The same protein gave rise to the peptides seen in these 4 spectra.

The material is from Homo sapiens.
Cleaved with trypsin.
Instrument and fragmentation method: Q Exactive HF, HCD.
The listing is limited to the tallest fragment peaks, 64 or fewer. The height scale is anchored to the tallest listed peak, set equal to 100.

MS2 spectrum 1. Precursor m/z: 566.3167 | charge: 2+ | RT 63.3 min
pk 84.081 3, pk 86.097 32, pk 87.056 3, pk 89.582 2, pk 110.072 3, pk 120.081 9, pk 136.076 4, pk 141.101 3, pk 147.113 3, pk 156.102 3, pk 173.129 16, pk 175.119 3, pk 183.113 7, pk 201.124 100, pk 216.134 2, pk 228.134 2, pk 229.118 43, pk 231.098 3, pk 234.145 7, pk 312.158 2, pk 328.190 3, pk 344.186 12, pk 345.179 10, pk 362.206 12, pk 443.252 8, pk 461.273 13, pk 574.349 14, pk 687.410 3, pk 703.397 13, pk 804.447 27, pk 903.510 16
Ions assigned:
* 84.081 = Imm-K-NH3
* 86.097 = Imm-L/I
* 147.113 = y1+
* 201.124 = a2+
* 216.134 = y2-H2O+
* 228.134 = int(VQ)
* 229.118 = b2+
* 231.098 = int(TE)
* 234.145 = y2+
* 328.190 = b3+
* 345.179 = y3-NH3+
* 362.206 = y3+
* 443.252 = y8-H2O++
* 461.273 = y4+
* 574.349 = y5+
* 703.397 = y6+
* 804.447 = y7+
* 903.510 = y8+
Call: DIVTELVQSK
Match confidence: secure, 99%
Runners-up: none found

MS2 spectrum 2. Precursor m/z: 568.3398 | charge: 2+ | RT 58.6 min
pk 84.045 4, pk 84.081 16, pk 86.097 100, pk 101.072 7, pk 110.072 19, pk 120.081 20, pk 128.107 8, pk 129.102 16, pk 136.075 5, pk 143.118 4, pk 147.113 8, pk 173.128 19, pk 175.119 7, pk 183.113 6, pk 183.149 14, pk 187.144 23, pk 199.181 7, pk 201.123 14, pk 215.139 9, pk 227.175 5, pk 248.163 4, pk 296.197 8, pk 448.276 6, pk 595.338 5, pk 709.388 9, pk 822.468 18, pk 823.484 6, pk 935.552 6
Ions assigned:
* 84.081 = Imm-K-NH3
* 86.097 = Imm-L/I
* 120.081 = Imm-F
* 129.102 = y1-H2O+
* 147.113 = y1+
* 173.128 = a2+
* 183.113 = b2-H2O+
* 187.144 = int(TI-CO)
* 199.181 = int(II-CO)
* 201.123 = b2+
* 215.139 = int(TI)
* 227.175 = int(II)
* 248.163 = y2+
* 296.197 = b3-H2O+
* 448.276 = y4+
* 595.338 = y5+
* 709.388 = y6+
* 822.468 = y7+
* 935.552 = y8+
Call: VTIINFTVTK
Match confidence: secure, 99%
Runners-up: none found

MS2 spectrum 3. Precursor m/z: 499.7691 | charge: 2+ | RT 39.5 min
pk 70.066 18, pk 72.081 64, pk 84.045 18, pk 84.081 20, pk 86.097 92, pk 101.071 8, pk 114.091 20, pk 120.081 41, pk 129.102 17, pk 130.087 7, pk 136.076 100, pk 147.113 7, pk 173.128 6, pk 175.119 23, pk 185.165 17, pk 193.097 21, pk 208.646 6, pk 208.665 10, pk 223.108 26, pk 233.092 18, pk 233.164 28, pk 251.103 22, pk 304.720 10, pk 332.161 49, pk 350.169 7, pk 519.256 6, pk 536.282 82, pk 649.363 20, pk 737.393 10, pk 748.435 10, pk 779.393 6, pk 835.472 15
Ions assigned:
* 70.066 = Imm-P
* 72.081 = Imm-V
* 86.097 = Imm-L/I
* 136.076 = Imm-Y
* 175.119 = y1+
* 223.108 = a2+
* 233.092 = b2-H2O+
* 251.103 = b2+
* 332.161 = b3-H2O+
* 350.169 = b3+
* 519.256 = y4-NH3+
* 536.282 = y4+
* 649.363 = y5+
* 748.435 = y6+
* 835.472 = y7+
Call: YSVIPTYR
Match confidence: secure, 99%
Runners-up: none found

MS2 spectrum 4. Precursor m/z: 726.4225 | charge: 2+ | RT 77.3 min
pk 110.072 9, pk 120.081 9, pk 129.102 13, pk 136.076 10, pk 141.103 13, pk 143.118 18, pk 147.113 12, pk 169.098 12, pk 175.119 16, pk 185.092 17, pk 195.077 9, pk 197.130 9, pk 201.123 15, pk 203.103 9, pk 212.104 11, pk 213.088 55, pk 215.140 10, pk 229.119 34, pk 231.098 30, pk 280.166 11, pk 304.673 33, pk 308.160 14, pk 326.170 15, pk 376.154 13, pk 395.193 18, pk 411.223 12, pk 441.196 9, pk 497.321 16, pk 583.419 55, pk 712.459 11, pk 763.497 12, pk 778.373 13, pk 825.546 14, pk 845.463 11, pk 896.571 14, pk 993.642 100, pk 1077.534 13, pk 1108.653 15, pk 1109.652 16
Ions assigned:
* 129.102 = y1-H2O+
* 141.103 = int(PA-CO)
* 147.113 = y1+
* 169.098 = int(PA)
* 197.130 = int(TL-H2O)
* 201.123 = int(LD-CO)
* 203.103 = a2+
* 213.088 = b2-H2O+
* 215.140 = int(TL)
* 229.119 = int(LD)
* 231.098 = b2+
* 326.170 = b3-H2O+
* 411.223 = int(PALE)
* 441.196 = b4-H2O+
* 497.321 = y9++
* 583.419 = y5+
* 712.459 = y6+
* 825.546 = y7+
* 896.571 = y8+
* 993.642 = y9+
* 1108.653 = y10+
* 1109.652 = y10+ isotope
Call: ETLDPALEPILLK
Match confidence: secure, 99%
Runners-up: none found

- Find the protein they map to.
  Dynein axonemal heavy chain 6 (DNAH6, Q9C0G6).